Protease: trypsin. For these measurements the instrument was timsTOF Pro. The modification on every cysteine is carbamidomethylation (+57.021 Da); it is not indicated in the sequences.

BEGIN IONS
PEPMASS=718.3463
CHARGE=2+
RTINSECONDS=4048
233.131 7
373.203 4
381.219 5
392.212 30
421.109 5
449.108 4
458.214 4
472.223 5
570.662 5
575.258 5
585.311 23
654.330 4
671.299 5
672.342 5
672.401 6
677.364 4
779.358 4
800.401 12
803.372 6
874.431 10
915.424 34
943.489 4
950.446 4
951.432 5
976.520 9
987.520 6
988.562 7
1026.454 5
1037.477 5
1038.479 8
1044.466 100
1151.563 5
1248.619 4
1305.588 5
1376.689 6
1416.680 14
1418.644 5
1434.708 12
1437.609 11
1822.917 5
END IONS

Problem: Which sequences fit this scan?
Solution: {"RWELSQDEPYL": "99%"}

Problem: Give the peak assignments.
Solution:
y3 392.21
b7(2+) 458.21
b3 472.22
b4 585.31
b5-H2O 654.33
b5 672.34
b6 800.40
b7 915.42
b8-H2O 1026.45
b8 1044.47

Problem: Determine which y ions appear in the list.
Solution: y3.

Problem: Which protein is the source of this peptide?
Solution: NADH dehydrogenase [ubiquinone] 1 alpha subcomplex subunit 7 (NDUFA7, Q05752), residues 103 to 113.

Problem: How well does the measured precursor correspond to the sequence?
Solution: That is an error of +0.1 ppm, since the calculated m/z is 718.3462.